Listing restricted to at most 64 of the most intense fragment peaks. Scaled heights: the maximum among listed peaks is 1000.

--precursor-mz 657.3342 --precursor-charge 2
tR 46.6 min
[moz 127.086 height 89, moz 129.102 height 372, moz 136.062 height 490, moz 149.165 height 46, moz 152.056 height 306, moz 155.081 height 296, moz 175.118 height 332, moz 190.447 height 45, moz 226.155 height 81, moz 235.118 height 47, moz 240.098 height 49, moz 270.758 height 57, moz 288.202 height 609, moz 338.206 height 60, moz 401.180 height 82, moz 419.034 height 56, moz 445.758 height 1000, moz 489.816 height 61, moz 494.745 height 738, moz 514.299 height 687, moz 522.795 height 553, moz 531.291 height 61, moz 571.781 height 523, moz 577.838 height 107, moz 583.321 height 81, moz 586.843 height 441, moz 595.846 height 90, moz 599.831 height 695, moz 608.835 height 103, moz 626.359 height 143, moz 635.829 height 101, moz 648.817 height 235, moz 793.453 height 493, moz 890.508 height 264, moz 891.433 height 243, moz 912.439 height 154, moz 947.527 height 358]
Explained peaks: no assignments
Proposed peptide: no peptide assigned
Observed mass: 1312.654 Da

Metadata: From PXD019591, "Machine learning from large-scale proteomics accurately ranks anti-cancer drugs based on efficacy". Organism(s): Homo sapiens. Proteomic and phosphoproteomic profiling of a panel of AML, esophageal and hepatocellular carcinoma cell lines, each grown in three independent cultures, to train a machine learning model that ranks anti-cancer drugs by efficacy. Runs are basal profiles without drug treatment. Sample details: material: cancer cell line. Protein digestion was performed with trypsin. Instrument used: Q Exactive Plus.